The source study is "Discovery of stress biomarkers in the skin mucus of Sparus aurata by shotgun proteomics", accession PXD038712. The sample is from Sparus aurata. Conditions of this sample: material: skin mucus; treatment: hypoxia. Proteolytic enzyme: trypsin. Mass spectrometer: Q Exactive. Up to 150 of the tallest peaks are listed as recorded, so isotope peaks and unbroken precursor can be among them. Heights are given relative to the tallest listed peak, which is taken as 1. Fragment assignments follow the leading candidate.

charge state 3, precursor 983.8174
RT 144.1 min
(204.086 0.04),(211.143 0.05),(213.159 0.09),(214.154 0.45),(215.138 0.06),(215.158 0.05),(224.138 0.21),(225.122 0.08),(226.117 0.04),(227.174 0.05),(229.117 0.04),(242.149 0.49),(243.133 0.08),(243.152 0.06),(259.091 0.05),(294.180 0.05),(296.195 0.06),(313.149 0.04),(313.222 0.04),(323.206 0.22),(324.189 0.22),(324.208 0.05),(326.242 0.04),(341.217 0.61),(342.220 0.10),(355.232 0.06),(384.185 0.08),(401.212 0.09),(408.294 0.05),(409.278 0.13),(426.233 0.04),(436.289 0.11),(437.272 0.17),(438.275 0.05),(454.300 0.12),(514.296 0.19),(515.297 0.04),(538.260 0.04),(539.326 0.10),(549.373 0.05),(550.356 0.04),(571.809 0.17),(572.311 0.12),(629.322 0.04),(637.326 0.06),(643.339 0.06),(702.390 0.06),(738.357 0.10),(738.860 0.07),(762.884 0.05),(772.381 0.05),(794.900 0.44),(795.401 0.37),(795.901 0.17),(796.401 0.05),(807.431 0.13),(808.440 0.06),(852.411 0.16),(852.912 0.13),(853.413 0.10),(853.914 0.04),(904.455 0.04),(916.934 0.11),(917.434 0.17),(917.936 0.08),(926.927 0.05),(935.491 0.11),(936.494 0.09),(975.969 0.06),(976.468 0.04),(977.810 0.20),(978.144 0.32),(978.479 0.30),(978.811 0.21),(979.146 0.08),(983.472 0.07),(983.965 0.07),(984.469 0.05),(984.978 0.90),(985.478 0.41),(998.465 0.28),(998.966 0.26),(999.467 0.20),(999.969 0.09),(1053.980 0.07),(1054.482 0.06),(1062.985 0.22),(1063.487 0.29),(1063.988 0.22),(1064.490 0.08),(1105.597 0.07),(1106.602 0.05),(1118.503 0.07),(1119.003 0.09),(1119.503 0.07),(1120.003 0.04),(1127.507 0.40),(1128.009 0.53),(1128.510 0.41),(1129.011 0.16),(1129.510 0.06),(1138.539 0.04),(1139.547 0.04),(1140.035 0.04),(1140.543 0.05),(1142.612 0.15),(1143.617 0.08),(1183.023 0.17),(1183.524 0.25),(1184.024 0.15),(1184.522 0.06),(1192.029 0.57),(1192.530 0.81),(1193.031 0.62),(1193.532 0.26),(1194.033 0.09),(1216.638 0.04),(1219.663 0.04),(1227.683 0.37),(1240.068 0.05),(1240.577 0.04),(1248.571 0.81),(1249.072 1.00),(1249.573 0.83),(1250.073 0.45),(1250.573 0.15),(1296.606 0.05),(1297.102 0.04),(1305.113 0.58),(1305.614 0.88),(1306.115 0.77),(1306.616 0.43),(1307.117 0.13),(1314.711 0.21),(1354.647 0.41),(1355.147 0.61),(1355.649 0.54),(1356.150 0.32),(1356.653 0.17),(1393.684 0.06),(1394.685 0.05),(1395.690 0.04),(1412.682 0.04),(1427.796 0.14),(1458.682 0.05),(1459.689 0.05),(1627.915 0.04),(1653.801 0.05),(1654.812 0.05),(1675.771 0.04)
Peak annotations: 401.21 (y3 +PER); 514.30 (y4 +L); 643.34 (y5 +E); 772.38 (y6 +E); 1142.61 (y9 +TLR); 571.81 (y9 2+); 629.32 (y10 2+ +D); 738.36 (y12 2+ +SM); 794.90 (y13 2+ +I); 852.41 (y14 2+ +D); 916.93 (y15 2+ +E); 998.47 (y16 2+ +Y); 1062.99 (y17 2+ +E); 1127.51 (y18 2+ +E); 1192.03 (y19 2+ +E); 1248.57 (y20 2+ +L); 1305.11 (y21 2+ +I); 1354.65 (y22 2+ +V); 242.15 (b2 +QL); 341.22 (b3 +V); 454.30 (b4 +I); 384.19 (y3-NH3); 1458.68 (y12-NH3); 1053.98 (y17-H2O 2+); 1118.50 (y18-H2O 2+); 1183.02 (y19-H2O 2+); 1296.61 (y21-NH3 2+); 224.14 (b2-H2O); 225.12 (b2-NH3); 323.21 (b3-H2O); 324.19 (b3-NH3); 436.29 (b4-H2O); 437.27 (b4-NH3); 549.37 (b5-H2O); 550.36 (b5-NH3); 1675.77 (b14-NH3); 214.15 (a2); 313.22 (a3); 977.81 (parent-H2O 3+); 213.16 (int(LV)); 215.14 (int(TL)); 227.17 (int(IL)); 229.12 (int(DI)); 243.13 (int(LE)); 259.09 (int(EE)); 326.24 (int(LVI)); 215.16 (a2 isotope); 243.15 (b2 isotope); 324.21 (b3-H2O isotope); 342.22 (b3 isotope); 438.28 (b4-NH3 isotope); 515.30 (y4 isotope); 572.31 (y9 2+ isotope); 738.86 (y12 2+ isotope); 795.40 (y13 2+ isotope); 795.90 (y13 2+ 2nd isotope); 796.40 (y13 2+ 3rd isotope); 852.91 (y14 2+ isotope); 853.41 (y14 2+ 2nd isotope); 853.91 (y14 2+ 3rd isotope); 917.43 (y15 2+ isotope); 917.94 (y15 2+ 2nd isotope); 978.14 (parent-H2O 3+ isotope); 978.48 (parent-H2O 3+ 2nd isotope); 978.81 (parent-H2O 3+ 3rd isotope); 998.97 (y16 2+ isotope); 999.47 (y16 2+ 2nd isotope); 999.97 (y16 2+ 3rd isotope); 1054.48 (y17-H2O 2+ isotope); 1063.49 (y17 2+ isotope); 1063.99 (y17 2+ 2nd isotope); 1064.49 (y17 2+ 3rd isotope); 1119.00 (y18-H2O 2+ isotope); 1119.50 (y18-H2O 2+ 2nd isotope); 1120.00 (y18-H2O 2+ 3rd isotope); 1128.01 (y18 2+ isotope); 1128.51 (y18 2+ 2nd isotope); 1129.01 (y18 2+ 3rd isotope); 1143.62 (y9 isotope); 1183.52 (y19-H2O 2+ isotope); 1184.02 (y19-H2O 2+ 2nd isotope); 1184.52 (y19-H2O 2+ 3rd isotope); 1192.53 (y19 2+ isotope); 1193.03 (y19 2+ 2nd isotope); 1193.53 (y19 2+ 3rd isotope); 1249.07 (y20 2+ isotope); 1249.57 (y20 2+ 2nd isotope); 1250.07 (y20 2+ 3rd isotope); 1297.10 (y21-NH3 2+ isotope); 1305.61 (y21 2+ isotope); 1306.12 (y21 2+ 2nd isotope); 1306.62 (y21 2+ 3rd isotope); 1355.15 (y22 2+ isotope); 1355.65 (y22 2+ 2nd isotope); 1356.15 (y22 2+ 3rd isotope); 1459.69 (y12-NH3 isotope)
Best match: QLVILEEEYEDISMDTLREELPER (firm)
Mods: none | Elemental formula: C127H205N31O47S | Calculated mass: 2948.4325 Da | Precursor error: -0.7 ppm | Intensity explained: 81% | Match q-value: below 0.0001 | Neutral mass: 2948.430 Da | Order not fixed by the main ion series: Q1-L2, S13-M14, T16-R18, P22-R24
Probably co-isolated: LPPDYQAAHHEFALNFNPTNPYC(cam)QGIQGIVEAYR (4+, m/z 983.47): 211.14 (b2); 538.26 (y4); 637.33 (y5); 807.43 (y7); 935.49 (y8); 1105.60 (y10); 1393.68 (y12); 1653.80 (y14)